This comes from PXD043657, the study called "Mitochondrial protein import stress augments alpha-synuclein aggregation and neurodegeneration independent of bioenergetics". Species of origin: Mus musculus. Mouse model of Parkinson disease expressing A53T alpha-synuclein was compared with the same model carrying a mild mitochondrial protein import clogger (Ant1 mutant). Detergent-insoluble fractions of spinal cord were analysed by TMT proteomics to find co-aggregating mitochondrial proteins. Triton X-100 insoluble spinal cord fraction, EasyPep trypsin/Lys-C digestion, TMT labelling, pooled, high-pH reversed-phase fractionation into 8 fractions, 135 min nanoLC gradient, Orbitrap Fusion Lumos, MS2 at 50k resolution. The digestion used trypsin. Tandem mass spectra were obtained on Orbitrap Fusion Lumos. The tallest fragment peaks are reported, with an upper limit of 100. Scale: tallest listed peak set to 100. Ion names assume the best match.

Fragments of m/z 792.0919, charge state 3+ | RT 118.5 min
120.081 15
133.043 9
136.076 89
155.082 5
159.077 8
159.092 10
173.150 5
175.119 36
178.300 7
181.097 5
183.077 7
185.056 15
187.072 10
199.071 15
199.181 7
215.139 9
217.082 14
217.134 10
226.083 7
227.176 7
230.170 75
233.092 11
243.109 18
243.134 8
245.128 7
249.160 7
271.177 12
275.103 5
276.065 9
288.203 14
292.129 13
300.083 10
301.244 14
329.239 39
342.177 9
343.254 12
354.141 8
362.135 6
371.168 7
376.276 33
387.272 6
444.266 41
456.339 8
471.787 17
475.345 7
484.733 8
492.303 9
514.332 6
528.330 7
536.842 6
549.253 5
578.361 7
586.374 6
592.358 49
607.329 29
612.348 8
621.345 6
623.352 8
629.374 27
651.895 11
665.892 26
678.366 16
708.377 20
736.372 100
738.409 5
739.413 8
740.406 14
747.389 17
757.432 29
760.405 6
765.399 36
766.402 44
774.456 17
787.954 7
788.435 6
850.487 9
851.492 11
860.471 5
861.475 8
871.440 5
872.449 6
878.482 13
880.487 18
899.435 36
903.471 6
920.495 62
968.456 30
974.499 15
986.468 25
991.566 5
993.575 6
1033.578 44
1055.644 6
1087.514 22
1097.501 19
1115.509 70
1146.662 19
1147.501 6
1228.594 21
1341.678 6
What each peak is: immonium Y = 136.076 | y1 = 175.119 | internal-SE-18 = 199.071 | internal-LL-28 = 199.181 | internal-EL-28 = 215.139 | internal-SE = 217.082 | internal-LL = 227.176 | whole tag = 230.170 | internal-QN = 243.109 | internal-EL = 243.134 | y2-17 = 271.177 | y2 = 288.203 | internal-YQ = 292.129 | a1 = 301.244 | b1 = 329.239 | internal-NQV = 342.177 | internal-QNQ = 371.168 | y3 = 387.272 | b2 = 444.266 | b3 = 607.329 | y5-17 = 612.348 | y5 = 629.374 | a4 = 708.377 | b4 = 736.372 | y12(2+) = 738.409 | y6-17 = 740.406 | y6 = 757.432 | a5 = 871.440 | a5+i = 872.449 | b5 = 899.435 | y7-17 = 903.471 | y7 = 920.495 | b6-18 = 968.456 | b6 = 986.468 | y8 = 1033.578 | a7 = 1087.514 | b7-18 = 1097.501 | b7 = 1115.509 | y9 = 1146.662 | b8 = 1228.594 | b9 = 1341.678
Best match: [+229.1629]-VDYEYSELLLYQNQVLR, near certain
Elemental formula: C106[13C]4H169N24[15N]O33 | Monoisotopic mass: 2373.2419 Da | Explained intensity: 61% | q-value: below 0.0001 | From protein: N-alpha-acetyltransferase 15, NatA auxiliary subunit (Naa15, Q80UM3) | Protein's organism: Mus musculus | Neutral mass: 2373.254 Da